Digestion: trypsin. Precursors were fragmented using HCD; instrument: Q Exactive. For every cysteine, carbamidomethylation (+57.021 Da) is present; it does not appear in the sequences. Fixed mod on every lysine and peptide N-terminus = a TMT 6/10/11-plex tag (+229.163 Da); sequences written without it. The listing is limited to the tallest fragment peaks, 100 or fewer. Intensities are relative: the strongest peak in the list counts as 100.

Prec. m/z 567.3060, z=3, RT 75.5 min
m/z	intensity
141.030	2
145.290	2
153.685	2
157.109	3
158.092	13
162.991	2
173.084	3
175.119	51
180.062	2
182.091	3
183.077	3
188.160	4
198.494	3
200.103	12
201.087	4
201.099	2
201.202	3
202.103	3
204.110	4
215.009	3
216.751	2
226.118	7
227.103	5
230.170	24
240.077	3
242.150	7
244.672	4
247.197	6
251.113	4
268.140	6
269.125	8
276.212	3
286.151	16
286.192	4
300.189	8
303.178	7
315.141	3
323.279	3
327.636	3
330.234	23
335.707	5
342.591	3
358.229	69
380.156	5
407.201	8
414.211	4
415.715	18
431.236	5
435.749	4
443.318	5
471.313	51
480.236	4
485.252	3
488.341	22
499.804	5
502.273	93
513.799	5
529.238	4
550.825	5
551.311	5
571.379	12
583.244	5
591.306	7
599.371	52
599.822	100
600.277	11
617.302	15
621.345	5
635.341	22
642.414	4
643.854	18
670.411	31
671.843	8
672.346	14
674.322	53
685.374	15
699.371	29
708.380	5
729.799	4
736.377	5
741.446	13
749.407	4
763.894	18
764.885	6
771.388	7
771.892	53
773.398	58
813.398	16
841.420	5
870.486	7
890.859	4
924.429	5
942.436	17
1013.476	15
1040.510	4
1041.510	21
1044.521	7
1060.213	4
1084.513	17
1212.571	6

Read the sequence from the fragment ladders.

The neutral mass calculated from the precursor m/z 567.3060 and charge 3+ is 1698.896 Da.

Reading the y ions from the C-terminus, with water plus a proton (19.018) as the start:
y1 175.119: +156.101 = R
y2 303.178: +128.059 = Q
y3 431.236: +128.058 = Q
y4 502.273: +71.037 = A
y5 617.302: +115.029 = D
y6 674.322: +57.020 = G
Taking the last y ion from MH+ leaves 1025.58 = an unassigned stretch

The b series is read from the N-terminus and starts from a proton (1.007):
b1 358.229: +357.222 = Q with the terminal +229.16
b2 471.313: +113.084 = L/I
b3 599.371: +128.058 = Q
b4 670.411: +71.040 = A
b5 741.446: +71.035 = A
b6 870.486: +129.040 = E

From b 870.486, y 674.322 and the neutral mass: 156.10 = R

The matching sequence is QLQAAERGDAQQR, which has a calculated mass of 1698.896 Da. The steps do not tell L from I, so the letters chosen there are not shown by the ladders.

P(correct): 0.99
Fragment assignments: 157.109 -> y1-H2O; 158.092 -> y1-NH3; 175.119 -> y1; 183.077 -> int AE-H2O; 200.103 -> int QA; 201.087 -> int AE; 230.170 -> intact tag; 242.150 -> int LQ; 286.151 -> y2-NH3; 303.178 -> y2; 330.234 -> a1; 358.229 -> b1; 407.201 -> y7-NH3++; 414.211 -> y3-NH3; 415.715 -> y7++; 431.236 -> y3; 443.318 -> a2; 471.313 -> b2; 480.236 -> y8++; 485.252 -> y4-NH3; 502.273 -> y4; 513.799 -> b7++; 571.379 -> a3; 591.306 -> b9-NH3++; 599.371 -> b3; 599.822 -> b9++; 600.277 -> y5-NH3; 617.302 -> y5; 635.341 -> b10++; 642.414 -> a4; 670.411 -> b4; 671.843 -> y12++; 674.322 -> y6; 699.371 -> b11++; 741.446 -> b5; 813.398 -> y7-NH3; 870.486 -> b6; 942.436 -> y8-NH3; 1013.476 -> y9-NH3; 1084.513 -> y10-NH3; 1212.571 -> y11-NH3